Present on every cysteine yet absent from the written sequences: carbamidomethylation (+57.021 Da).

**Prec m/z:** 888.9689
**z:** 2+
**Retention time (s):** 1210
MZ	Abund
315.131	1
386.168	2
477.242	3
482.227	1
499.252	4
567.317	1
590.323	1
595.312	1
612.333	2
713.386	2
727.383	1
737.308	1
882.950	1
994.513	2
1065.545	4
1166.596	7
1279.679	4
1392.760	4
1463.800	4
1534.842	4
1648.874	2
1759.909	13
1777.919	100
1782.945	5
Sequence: ENAALLT(-h2o)ANGLHLSQSR - low, 40%; or something else - low, 60%
Observed mass: 1775.923 Da
Marked peaks: {"477.242": "y4", "590.323": "y5 +L", "727.383": "y6 +H", "315.131": "b3 +ENA", "386.168": "b4 +A", "499.252": "b5 +L", "612.333": "b6 +L", "994.513": "y9-NH3", "1065.545": "y10-NH3", "482.227": "b5-NH3", "595.312": "b6-NH3"}

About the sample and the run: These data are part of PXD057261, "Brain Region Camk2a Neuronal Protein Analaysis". organism=Mus musculus. Protein digestion was performed with trypsin. The measurements were made on timsTOF Pro.